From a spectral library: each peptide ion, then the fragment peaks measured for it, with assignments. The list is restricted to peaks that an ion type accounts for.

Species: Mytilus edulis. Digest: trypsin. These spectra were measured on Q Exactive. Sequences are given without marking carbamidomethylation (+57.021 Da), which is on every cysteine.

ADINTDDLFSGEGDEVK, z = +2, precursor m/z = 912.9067
- 1525.678 [31] "y14"
- 1411.623 [54] "y13"
- 1310.586 [34] "y12"
- 1195.540 [38] "y11"
- 1080.506 [14] "y10"
- 1005.471 [12] "b9"
- 967.435 [95] "y9"
- 903.915 [11] "p-H2O^2+"
- 820.367 [100] "y8"
- 745.309 [11] "b7"
- 733.331 [35] "y7"
- 676.305 [11] "y6"
- 598.270 [13] "y11^2+"
- 547.271 [33] "y5"
- 446.149 [10] "int(NTDD)"
- 357.214 [15] "y3-H2O"
- 246.180 [8] "y2"
- 244.090 [8] "int(GEG)"
- 226.081 [7] "int(GEG-H2O)"
- 187.071 [9] "b2"
- 147.112 [13] "y1"
- 130.086 [10] "y1-NH3"
- 129.102 [20] "y1-H2O"
Posterior probability: 0.99

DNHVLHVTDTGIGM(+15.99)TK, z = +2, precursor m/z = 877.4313
- 1359.686 [4] "b13"
- 1323.720 [5] "y13-CH4SO"
- 1288.648 [19] "y12"
- 1224.658 [27] "y12-CH4SO"
- 1189.549 [5] "b11"
- 1175.562 [21] "y11"
- 1111.572 [35] "y11-CH4SO"
- 1038.503 [11] "y10"
- 1031.492 [6] "b9"
- 974.505 [17] "y10-CH4SO"
- 939.440 [17] "y9"
- 868.916 [5] "p-NH3^2+"
- 845.424 [32] "p-CH4SO^2+"
- 815.406 [17] "b7"
- 774.397 [5] "y8-CH4SO"
- 762.898 [3] "y14^2+"
- 753.881 [4] "y14-H2O^2+"
- 730.893 [4] "y14-CH4SO^2+"
- 723.367 [16] "y7"
- 716.341 [17] "b6"
- 688.345 [6] "a6"
- 680.329 [13] "b13^2+"
- 595.282 [14] "b11^2+"
- 586.277 [5] "b11-H2O^2+"
- 579.284 [31] "b5"
- 562.261 [5] "b5-NH3"
- 551.287 [4] "a5"
- 501.300 [3] "y5-CH4SO"
- 466.203 [61] "b4"
- 452.215 [11] "y4"
- 449.173 [5] "b4-NH3"
- 438.209 [10] "a4"
- 395.194 [4] "y3"
- 388.218 [18] "y4-CH4SO"
- 367.135 [100] "b3"
- 351.179 [4] "int(NHV)"
- 350.216 [10] "int(HVL)"
- 350.107 [4] "b3-NH3"
- 349.123 [20] "b3-H2O"
- 339.140 [4] "a3"
- 331.197 [3] "y3-CH4SO"
- 252.107 [3] "int(NH)"
- 248.159 [10] "y2"
- 237.134 [4] "int(HV)"
- 217.080 [3] "int(TD)"
- 209.139 [5] "int(HV-CO)"
- 147.113 [3] "y1"
- 130.086 [2] "y1-NH3"
- 129.102 [11] "y1-H2O"
Posterior probability: 0.99

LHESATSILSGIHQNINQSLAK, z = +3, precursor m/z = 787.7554
- 1523.815 [13] "y14 13C"
- 1522.821 [12] "y14"
- 1409.747 [23] "y13"
- 1322.701 [17] "y12"
- 1152.609 [32] "y10"
- 1096.561 [15] "b11"
- 1078.549 [7] "b11-H2O"
- 1056.057 [18] "y20^2+"
- 1047.544 [9] "y20-NH3^2+"
- 1047.057 [5] "y20-H2O^2+"
- 1015.555 [19] "y9"
- 1007.506 [4] "b19-NH3^2+"
- 998.528 [10] "y9-NH3"
- 991.539 [19] "y19^2+"
- 912.495 [11] "y17^2+"
- 908.463 [4] "b17^2+"
- 899.460 [4] "b17-H2O^2+"
- 887.490 [22] "y8"
- 862.474 [8] "y16^2+ 13C"
- 861.977 [4] "y16^2+"
- 839.418 [15] "b8"
- 821.414 [14] "b8-H2O"
- 773.452 [5] "y7"
- 750.391 [22] "y21^3+ 13C"
- 750.060 [10] "y21^3+"
- 726.339 [10] "b7"
- 708.330 [11] "b7-H2O"
- 705.367 [5] "y13^2+"
- 660.371 [17] "y6"
- 576.807 [15] "y10^2+"
- 546.317 [8] "y5"
- 418.265 [12] "y4"
- 380.192 [40] "b3"
- 331.231 [11] "y3"
- 267.107 [15] "int(HE)"
- 251.149 [100] "b2"
- 249.098 [7] "int(HE-H2O)"
- 223.155 [21] "a2"
- 218.149 [23] "y2"
- 201.123 [8] "y2-NH3"
Posterior probability: 0.99

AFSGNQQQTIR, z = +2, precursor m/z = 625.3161
- 1031.519 [63] "y9"
- 1014.495 [10] "y9-NH3"
- 944.478 [38] "y8"
- 773.417 [24] "y6"
- 645.363 [45] "y5"
- 517.305 [29] "y4"
- 500.281 [7] "y4-NH3"
- 389.248 [21] "y3"
- 288.201 [11] "y2"
- 243.109 [6] "int(NQ)"
- 219.111 [23] "b2"
- 215.137 [7] "int(TI)"
- 191.117 [80] "a2"
- 175.118 [45] "y1"
- 145.059 [7] "int(SG)"
- 120.080 [100] "F immonium"
- 101.071 [35] "Q immonium"
- 87.055 [6] "N immonium"
Posterior probability: 0.99

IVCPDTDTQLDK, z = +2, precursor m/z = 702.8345
- 1192.509 [24] "y10"
- 1032.478 [100] "y9"
- 1015.459 [9] "y9-NH3"
- 1014.458 [4] "y9-H2O"
- 935.427 [17] "y8"
- 820.394 [24] "y7"
- 719.350 [9] "y6"
- 658.267 [13] "int(PDTDTQ)"
- 604.326 [21] "y5"
- 596.758 [27] "y10^2+"
- 587.754 [16] "y10-H2O^2+"
- 516.742 [14] "y9^2+"
- 507.741 [3] "y9-H2O^2+"
- 503.279 [4] "y4"
- 429.158 [10] "int(PDTD)"
- 375.221 [4] "y3"
- 373.187 [14] "b3"
- 262.139 [17] "y2"
- 260.106 [3] "int(VC)"
- 230.113 [4] "int(TQ)"
- 217.080 [3] "int(DT)"
- 213.158 [28] "b2"
- 213.085 [4] "int(PD)"
- 185.164 [49] "a2"
- 147.112 [14] "y1"
- 133.042 [72] "C(cam) immonium"
- 130.086 [5] "y1-NH3"
- 129.102 [20] "y1-H2O"
- 101.071 [8] "Q immonium"
Posterior probability: 0.99